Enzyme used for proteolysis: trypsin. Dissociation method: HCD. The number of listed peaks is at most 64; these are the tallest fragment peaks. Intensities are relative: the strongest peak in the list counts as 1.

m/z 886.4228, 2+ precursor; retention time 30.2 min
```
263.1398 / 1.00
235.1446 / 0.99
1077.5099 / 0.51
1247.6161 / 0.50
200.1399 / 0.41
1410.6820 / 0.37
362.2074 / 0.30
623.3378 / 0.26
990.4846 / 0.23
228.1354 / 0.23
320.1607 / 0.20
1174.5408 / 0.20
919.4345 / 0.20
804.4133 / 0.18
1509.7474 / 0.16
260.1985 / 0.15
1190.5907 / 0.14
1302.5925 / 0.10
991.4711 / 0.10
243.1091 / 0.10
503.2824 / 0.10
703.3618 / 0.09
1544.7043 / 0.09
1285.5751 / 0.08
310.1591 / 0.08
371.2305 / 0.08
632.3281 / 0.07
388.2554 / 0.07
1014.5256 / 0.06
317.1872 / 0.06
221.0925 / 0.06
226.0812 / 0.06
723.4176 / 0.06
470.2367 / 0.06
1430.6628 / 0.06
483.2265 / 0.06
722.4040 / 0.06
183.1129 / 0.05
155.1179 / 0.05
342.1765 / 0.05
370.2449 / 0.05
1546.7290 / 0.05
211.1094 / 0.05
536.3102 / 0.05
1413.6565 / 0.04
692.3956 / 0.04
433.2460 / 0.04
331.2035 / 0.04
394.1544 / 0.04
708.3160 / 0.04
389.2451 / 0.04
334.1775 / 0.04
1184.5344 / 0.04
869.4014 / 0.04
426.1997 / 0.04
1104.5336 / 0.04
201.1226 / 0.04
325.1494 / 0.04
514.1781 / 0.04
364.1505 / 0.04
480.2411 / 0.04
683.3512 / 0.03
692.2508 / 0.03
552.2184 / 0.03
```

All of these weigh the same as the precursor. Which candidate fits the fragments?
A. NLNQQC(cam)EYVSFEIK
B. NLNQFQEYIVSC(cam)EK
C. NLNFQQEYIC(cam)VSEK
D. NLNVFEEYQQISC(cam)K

A, that is, NLNQQC(cam)EYVSFEIK.

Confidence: 99%
Fragment annotation:
- 200.14: a2
- 623.34: y5
- 228.14: b2
- 1174.54: y9
- 260.20: y2
- 1302.59: y10
- 1544.70: y12
- 1285.58: y10-NH3
- 371.23: y3-H2O
- 1014.53: y8
- 470.24: b4
- 1430.66: y11
- 722.40: y6
- 342.18: b3
- 211.11: b2-NH3
- 536.31: y4
- 1413.66: y11-NH3
- 389.25: y3
- 334.18: VSF internal
- 325.15: b3-NH3
- 364.15: SFE internal
Likely also present: YVVYGLSADTAEDQLK (2+, m/z 886.45): b2 263.14, b3 362.21, y3 388.26, y4 503.28, y5 632.33, y6 703.36, y7 804.41, y8 919.43, y10 1077.51, y11 1190.59, y12 1247.62, y13 1410.68, y14 1509.75